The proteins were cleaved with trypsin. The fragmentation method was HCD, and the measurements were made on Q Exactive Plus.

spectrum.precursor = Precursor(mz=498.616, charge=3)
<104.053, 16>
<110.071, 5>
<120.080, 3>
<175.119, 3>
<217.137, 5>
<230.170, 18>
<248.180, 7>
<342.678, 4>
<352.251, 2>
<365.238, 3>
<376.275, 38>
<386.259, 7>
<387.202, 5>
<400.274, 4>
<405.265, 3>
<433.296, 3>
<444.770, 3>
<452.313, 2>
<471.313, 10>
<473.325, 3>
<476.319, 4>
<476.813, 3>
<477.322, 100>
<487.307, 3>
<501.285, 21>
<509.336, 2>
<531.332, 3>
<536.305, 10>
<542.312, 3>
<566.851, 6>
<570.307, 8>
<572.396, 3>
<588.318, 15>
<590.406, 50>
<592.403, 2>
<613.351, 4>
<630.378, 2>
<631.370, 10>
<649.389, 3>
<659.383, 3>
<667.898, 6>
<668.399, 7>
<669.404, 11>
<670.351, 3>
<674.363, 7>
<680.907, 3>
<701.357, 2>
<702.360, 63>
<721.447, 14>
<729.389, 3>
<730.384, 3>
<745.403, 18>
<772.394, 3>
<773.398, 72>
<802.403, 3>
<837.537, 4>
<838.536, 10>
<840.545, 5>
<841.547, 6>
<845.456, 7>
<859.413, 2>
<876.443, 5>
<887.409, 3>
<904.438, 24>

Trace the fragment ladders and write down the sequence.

Taking the precursor at m/z 498.616 with its charge of 3+, we get a neutral mass of 1492.826 Da.

y ladder, read from the C-terminal end, beginning with water plus a proton (19.018):
y1 376.275: +357.257 = K(+229.16)
y2 477.322: +101.047 = T
y3 590.406: +113.084 = L/I
y4 721.447: +131.041 = M
MH+ - last y ion: 772.39 = an open gap

b ladder, starting at 1.007 for a proton, read from the N-terminus:
b? 386.259: +385.252 = a gap, perhaps R, or G + V, after taking off the terminal +229.16
b? 501.285: +115.026 = D
b? 588.318: +87.033 = S
b? 702.360: +114.042 = N
b? 773.398: +71.038 = A
b? 904.438: +131.040 = M
From the end of the b ladder to the whole peptide (MH+, less water): 571.38 = an open gap

The steps fix (385.252 Da)DSNAMLTK[TMT6plex], where a mass stands for residues that they leave open. Mass does not tell L from I, so L stands for either.

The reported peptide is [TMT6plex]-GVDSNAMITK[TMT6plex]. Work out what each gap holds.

The gap of 385.252 is [TMT6plex]-GV, calculated 385.253.
Whole peptide: calculated 1492.833 Da, measured 1492.826.

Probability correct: 0.99
Peak assignments: 376.275 y1, 477.322 y2, 590.406 y3, 721.447 y4, 386.259 b2, 501.285 b3, 588.318 b4, 702.360 b5, 773.398 b6, 904.438 b7, 572.396 y3-18, 570.307 b4-18, 887.409 b7-17, 674.363 a5, 745.403 a6, 876.443 a7, 104.053 imm(M), 230.170 cleaved tag